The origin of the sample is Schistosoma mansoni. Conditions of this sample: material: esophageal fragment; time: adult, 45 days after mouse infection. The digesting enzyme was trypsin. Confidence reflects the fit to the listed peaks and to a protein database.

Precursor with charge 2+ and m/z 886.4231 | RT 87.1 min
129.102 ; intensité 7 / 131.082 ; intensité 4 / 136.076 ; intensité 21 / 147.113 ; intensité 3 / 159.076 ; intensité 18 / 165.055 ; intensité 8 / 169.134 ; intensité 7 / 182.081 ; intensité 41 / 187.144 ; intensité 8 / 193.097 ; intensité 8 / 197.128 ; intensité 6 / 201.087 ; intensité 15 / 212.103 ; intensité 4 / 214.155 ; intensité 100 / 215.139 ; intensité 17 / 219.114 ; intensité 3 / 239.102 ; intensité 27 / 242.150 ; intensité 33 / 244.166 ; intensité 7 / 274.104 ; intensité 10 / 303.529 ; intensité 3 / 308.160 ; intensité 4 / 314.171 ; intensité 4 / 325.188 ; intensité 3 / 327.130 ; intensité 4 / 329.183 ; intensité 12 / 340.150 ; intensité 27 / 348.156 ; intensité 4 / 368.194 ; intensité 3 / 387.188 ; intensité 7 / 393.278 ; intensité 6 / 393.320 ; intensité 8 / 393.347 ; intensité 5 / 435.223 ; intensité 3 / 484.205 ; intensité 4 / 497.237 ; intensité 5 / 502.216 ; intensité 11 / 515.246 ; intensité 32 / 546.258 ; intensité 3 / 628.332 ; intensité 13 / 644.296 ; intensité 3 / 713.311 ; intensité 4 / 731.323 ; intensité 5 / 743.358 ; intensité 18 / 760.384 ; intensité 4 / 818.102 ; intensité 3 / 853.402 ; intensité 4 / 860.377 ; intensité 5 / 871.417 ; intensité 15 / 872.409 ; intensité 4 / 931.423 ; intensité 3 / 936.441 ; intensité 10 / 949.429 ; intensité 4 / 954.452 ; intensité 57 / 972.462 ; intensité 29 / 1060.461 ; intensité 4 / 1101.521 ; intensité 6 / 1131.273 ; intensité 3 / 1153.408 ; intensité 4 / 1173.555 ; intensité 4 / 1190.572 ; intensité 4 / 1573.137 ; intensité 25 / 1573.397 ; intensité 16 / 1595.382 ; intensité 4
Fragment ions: 182.081 = y1; 239.102 = y2; 340.150 = y3; 242.150 = b2; 329.183 = b3; 515.246 = b5; 628.332 = b6; 743.358 = b7; 871.417 = b8; 972.462 = b9; 1190.572 = b11; 435.223 = y4-H2O; 368.194 = b4-H2O; 497.237 = b5-H2O; 853.402 = b8-H2O; 954.452 = b9-H2O; 1101.521 = b10-H2O; 1173.555 = b11-NH3; 214.155 = a2; 131.082 = TG-CO internal; 159.076 = TG internal; 187.144 = LT-CO internal; 197.128 = LT-H2O internal; 201.087 = AE internal; 215.139 = LT internal; 219.114 = FA internal; 274.104 = SGE internal; 314.171 = AEL internal; 348.156 = FAE internal; 387.188 = LSGE internal; 136.076 = Y immonium
Best match: [Carbamidomethyl]-ALSGELDQTFAELTGY
Chance of being right: 0.75
Could also be: none of these (0.25)